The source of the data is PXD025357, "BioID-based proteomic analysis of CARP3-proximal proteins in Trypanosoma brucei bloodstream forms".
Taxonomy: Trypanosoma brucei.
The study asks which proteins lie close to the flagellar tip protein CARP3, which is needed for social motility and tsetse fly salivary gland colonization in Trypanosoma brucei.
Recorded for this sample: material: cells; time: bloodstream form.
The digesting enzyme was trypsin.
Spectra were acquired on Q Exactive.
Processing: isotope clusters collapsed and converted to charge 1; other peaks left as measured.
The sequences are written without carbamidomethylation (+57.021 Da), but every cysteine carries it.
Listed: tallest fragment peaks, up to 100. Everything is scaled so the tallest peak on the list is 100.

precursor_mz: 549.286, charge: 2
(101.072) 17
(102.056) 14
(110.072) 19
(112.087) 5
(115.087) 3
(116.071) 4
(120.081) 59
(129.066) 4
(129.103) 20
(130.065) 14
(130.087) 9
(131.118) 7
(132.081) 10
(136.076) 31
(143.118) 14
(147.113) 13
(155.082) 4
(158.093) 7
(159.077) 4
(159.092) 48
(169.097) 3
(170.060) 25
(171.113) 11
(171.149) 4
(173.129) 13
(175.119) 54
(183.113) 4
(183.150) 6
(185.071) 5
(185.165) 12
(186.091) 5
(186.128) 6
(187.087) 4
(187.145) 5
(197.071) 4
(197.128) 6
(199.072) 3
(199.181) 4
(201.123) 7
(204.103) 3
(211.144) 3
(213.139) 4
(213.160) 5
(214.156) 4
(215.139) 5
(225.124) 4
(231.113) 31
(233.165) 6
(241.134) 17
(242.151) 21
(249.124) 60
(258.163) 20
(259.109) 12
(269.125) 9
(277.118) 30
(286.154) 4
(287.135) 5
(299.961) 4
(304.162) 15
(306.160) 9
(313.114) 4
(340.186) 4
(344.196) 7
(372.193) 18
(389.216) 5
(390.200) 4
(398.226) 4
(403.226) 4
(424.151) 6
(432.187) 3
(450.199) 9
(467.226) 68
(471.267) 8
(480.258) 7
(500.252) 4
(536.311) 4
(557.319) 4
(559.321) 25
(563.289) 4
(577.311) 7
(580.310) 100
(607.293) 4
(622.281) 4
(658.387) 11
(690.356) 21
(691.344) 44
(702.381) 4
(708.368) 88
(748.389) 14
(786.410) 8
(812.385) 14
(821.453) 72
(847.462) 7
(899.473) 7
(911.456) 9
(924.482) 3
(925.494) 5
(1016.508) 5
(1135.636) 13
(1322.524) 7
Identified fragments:
m/z 101.072: imm Q
m/z 102.056: a1
m/z 112.087: imm R-NH3
m/z 120.081: imm F
m/z 136.076: imm Y
m/z 158.093: y1-NH3
m/z 175.119: y1
m/z 214.156: internal-LQ-CO
m/z 242.151: internal-LQ
m/z 249.124: a2
m/z 259.109: b2-H2O
m/z 277.118: b2
m/z 286.154: y2-H2O
m/z 287.135: y2-NH3
m/z 304.162: y2
m/z 372.193: b3-H2O
m/z 390.200: b3
m/z 450.199: y3-NH3
m/z 467.226: y3
m/z 500.252: b4-H2O
m/z 563.289: y4-NH3
m/z 580.310: y4
m/z 690.356: y5-H2O
m/z 691.344: y5-NH3
m/z 708.368: y5
m/z 821.453: y6
Putative peptide: EFLQIYER
Estimated confidence: 0.99
PTMs: none; Share of listed intensity explained: 55%; Backbone bonds with an ion: 6 of 7; Protein's organism: Trypanosoma brucei; Observed mass: 1096.557 Da; Residues whose order the peaks leave open: E1-F2